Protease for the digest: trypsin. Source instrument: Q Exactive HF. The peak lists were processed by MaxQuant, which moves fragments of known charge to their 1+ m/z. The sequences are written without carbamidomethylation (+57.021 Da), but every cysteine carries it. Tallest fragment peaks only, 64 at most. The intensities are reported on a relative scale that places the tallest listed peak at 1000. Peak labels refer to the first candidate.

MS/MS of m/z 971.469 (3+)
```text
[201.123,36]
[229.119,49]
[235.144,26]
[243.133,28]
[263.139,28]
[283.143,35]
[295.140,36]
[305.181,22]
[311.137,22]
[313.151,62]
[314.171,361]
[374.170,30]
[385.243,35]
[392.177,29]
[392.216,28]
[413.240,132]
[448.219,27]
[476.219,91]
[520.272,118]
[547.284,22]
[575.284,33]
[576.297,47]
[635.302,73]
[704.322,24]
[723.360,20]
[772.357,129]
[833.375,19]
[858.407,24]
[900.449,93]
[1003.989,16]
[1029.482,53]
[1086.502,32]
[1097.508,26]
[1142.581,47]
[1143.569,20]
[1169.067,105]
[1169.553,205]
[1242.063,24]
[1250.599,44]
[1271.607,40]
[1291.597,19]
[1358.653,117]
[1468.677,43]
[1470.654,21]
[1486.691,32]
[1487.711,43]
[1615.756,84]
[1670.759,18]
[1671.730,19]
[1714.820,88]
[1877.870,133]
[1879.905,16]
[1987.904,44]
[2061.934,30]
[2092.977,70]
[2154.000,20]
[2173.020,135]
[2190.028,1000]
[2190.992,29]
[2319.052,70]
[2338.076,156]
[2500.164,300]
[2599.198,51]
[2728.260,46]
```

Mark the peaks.
y3 at 305.18; y4 at 392.22; y6 at 520.27; y7 at 635.30; y8 at 772.36; y9 at 900.45; y10 at 1029.48; y11 at 1142.58; y12 at 1271.61; y13 at 1358.65; y14 at 1486.69; y15 at 1615.76; y16 at 1714.82; y17 at 1877.87; y19 at 2092.98; y20 at 2190.03; y21(2+) at 1169.07; y22 at 2500.16; y22(2+) at 1250.60; y23 at 2599.20; y24 at 2728.26; b3 at 314.17; b4 at 413.24; b5 at 576.30; b6 at 723.36; y14-18 at 1468.68; y18-18 at 1987.90; y20-17 at 2173.02; y20-18(2+) at 1086.50; y21-18 at 2319.05; y22-17(2+) at 1242.06; y23-17(2+) at 1291.60; a4 at 385.24; int. EV-28 at 201.12; int. EV at 229.12; int. VY-28 at 235.14; int. IE at 243.13; int. VY at 263.14; int. YF-28 at 283.14; int. PSQ-18 at 295.14; int. YF at 311.14; int. PSQ at 313.15; int. PSQYV at 575.28; int. PSQYVE at 704.32

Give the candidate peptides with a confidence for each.
AIEVYFPSQYVEQSELEKHDGASTGK (confidence 0.99)

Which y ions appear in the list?
y3, y4, y6, y7, y8, y9, y10, y11, y12, y13, y14, y15, y16, y17, y19, y20, y21, y22, y23 and y24.

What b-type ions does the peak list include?
b3, b4, b5 and b6.

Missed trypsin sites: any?
Cleavage was missed after K18, for a total of 1.

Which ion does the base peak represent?
It is y20 at m/z 2190.028: the last 20 residues (PSQYVEQSELEKHDGASTGK), charge 1+.